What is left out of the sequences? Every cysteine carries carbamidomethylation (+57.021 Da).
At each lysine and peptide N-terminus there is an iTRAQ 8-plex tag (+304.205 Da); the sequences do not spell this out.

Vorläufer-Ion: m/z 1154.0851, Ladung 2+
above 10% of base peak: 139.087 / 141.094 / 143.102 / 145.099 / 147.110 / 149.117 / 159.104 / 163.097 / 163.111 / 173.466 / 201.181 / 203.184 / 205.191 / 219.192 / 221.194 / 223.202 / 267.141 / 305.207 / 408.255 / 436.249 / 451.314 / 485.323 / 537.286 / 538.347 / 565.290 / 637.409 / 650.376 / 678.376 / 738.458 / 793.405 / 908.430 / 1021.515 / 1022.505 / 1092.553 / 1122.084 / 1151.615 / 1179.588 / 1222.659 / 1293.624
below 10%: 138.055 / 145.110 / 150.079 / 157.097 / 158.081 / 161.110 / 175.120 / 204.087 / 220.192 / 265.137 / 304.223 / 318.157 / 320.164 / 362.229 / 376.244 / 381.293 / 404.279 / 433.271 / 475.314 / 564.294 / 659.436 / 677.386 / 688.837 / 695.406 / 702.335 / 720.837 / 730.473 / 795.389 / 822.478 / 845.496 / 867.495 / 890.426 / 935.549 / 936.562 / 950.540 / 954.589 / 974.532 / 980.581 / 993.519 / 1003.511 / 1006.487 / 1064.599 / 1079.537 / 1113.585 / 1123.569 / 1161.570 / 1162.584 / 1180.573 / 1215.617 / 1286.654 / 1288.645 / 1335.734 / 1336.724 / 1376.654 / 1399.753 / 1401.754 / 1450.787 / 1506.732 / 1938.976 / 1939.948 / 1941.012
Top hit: MEIDDLASNM(ox)ETVSK
Probability correct: 99%
Modifications: oxidation on M10; Molecular formula: C82[13C]14H163N23[15N]2O35S2; Theoretical neutral mass: 2306.1595 Da; Error: -1.7 ppm; Backbone bonds with an ion: 14 of 14
Interpreted peaks: 451.314 = y1; 538.347 = y2; 637.409 = y3; 738.458 = y4; 867.495 = y5; 1215.617 = y8; 1286.654 = y9; 1399.753 = y10; 436.249 = b1; 565.290 = b2; 678.376 = b3; 793.405 = b4; 908.430 = b5; 1021.515 = b6; 1092.553 = b7; 1179.588 = b8; 1293.624 = b9; 950.540 = y6-CH4SO; 1151.615 = y8-CH4SO; 1222.659 = y9-CH4SO; 1335.734 = y10-CH4SO; 890.426 = b5-H2O; 1003.511 = b6-H2O; 1161.570 = b8-H2O; 1376.654 = b10-CH4SO; 408.255 = a1; 650.376 = a3; 993.519 = a6; 1122.084 = prec-CH4SO^2

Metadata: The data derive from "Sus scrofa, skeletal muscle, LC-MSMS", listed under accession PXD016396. Organism of origin: Sus scrofa domesticus. Sample conditions: run type: fraction series; strain: Duroc x Landrace x Large White crossbred; material: longissimus dorsi skeletal muscle; multiplexed diets: control (1.31% lysine), lysine deficiency (0.83% lysine), lysine rescue, pooled reference; fraction: 10. Enzymatic digestion was performed using trypsin. Fragmentation: HCD; instrument: Orbitrap Fusion.